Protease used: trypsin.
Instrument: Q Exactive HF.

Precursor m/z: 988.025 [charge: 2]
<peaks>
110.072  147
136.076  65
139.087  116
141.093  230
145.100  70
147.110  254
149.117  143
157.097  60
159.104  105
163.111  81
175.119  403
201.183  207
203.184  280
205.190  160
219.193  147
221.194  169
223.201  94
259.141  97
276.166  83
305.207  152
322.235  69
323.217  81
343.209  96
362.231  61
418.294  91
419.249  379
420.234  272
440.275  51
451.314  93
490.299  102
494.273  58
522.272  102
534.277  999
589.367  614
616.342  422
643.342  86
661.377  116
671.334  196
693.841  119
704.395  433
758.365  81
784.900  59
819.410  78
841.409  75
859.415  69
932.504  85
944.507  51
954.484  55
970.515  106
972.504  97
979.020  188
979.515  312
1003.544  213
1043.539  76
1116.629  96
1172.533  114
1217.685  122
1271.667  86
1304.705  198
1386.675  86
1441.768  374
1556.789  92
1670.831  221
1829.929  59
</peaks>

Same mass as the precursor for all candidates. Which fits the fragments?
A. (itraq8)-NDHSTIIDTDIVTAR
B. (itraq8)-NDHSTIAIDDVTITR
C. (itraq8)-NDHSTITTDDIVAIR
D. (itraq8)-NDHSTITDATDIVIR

(B)
Compare the matched b and y ions: 13 for A, 24 for B, 13 for C and 13 for D.

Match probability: 0.99
Peak annotations: 534.28: b2 | 589.37: y5 | 704.40: y6 | 175.12: y1 | 419.25: b1 | 1441.77: y13 | 979.52: precursor-NH3++ | 1003.54: y9 | 1304.71: y12 | 671.33: b3 | 979.02: precursor-H2O++ | 110.07: imm H | 1217.69: y11 | 693.84: b10++ | 522.27: b7++ | 490.30: y4 | 259.14: y2-NH3 | 972.50: b6 | 1116.63: y10 | 1556.79: y14 | 1271.67: b9 | 1386.68: b10 | 643.34: a3 | 932.50: y8 | 276.17: y2 | 758.37: b4 | 819.41: y7 | 1043.54: b7 | 841.41: b5-H2O | 859.42: b5 | 784.90: b12-H2O++ | 954.48: b6-H2O | 944.51: a6